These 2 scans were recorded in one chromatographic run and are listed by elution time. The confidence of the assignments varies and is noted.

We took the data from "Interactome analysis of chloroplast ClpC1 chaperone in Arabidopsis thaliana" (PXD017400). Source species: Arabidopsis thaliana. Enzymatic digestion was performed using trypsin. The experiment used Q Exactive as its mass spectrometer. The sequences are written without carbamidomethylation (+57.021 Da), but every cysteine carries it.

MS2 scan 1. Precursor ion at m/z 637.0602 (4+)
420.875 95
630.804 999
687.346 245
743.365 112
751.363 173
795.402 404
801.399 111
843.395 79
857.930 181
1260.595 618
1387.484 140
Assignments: none
Shortlist: unassigned

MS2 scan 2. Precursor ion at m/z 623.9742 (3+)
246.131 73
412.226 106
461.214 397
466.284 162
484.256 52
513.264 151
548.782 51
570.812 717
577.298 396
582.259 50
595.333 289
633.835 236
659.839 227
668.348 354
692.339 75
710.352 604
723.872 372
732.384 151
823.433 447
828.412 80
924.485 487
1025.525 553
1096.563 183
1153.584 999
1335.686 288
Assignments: none
Shortlist: no reliable match